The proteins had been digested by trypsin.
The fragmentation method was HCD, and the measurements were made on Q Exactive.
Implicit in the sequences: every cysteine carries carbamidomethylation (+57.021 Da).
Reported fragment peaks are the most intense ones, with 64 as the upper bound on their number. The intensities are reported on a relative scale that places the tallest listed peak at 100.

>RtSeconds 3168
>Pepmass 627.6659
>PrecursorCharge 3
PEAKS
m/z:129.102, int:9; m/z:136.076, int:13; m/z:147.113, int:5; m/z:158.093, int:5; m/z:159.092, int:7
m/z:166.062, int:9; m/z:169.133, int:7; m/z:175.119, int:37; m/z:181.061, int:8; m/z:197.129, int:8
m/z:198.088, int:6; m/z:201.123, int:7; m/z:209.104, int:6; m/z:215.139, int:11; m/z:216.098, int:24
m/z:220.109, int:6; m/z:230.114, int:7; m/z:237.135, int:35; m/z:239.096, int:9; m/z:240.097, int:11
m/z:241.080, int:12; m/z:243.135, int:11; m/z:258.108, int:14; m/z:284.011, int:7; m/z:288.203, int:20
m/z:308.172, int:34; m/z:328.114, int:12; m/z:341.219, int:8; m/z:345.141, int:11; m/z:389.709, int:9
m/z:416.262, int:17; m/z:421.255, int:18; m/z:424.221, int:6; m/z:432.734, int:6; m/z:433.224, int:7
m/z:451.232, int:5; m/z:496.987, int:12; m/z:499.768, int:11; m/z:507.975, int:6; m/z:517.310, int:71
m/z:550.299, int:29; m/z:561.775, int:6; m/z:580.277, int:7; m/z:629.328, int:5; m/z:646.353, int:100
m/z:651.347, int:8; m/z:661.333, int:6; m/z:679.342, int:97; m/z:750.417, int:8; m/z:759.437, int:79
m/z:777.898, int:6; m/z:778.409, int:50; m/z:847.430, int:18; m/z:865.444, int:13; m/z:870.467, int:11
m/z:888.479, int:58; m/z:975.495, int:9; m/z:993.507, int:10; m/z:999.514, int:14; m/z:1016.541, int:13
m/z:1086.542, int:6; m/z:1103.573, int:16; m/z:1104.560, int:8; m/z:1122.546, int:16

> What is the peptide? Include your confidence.
VHALEQ[Deamidated]VSQELETQLR
Estimated confidence: 0.99

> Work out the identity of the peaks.
158.093 y1-NH3; 175.119 y1; 198.088 SQ-H2O internal; 209.104 HA internal; 215.139 LE-CO internal; 216.098 SQ internal; 230.114 TQ internal; 237.135 b2; 240.097 QE-H2O internal; 243.135 LE internal; 258.108 QE internal; 288.203 y2; 308.172 b3; 345.141 SQE internal; 389.709 b7²⁺; 416.262 y3; 421.255 b4; 424.221 b8-H2O²⁺; 433.224 b8²⁺; 451.232 HALE internal; 499.768 y8-H2O²⁺; 517.310 y4; 550.299 b5; 561.775 b10²⁺; 629.328 y5-NH3; 646.353 y5; 651.347 a6; 661.333 b6-H2O; 679.342 b6; 750.417 a7; 759.437 y6; 778.409 b7; 847.430 b8-H2O; 865.444 b8; 870.467 y7-H2O; 888.479 y7; 975.495 b9-H2O; 993.507 b9; 999.514 y8-NH3; 1016.541 y8; 1086.542 y9-NH3; 1103.573 y9; 1122.546 b10

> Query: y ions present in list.
y1, y2, y3, y4, y5, y6, y7, y8 and y9.

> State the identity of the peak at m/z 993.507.
The ion observed at m/z 993.507 is b9. It represents the first 9 residues (VHALEQVSQ), charge 1+.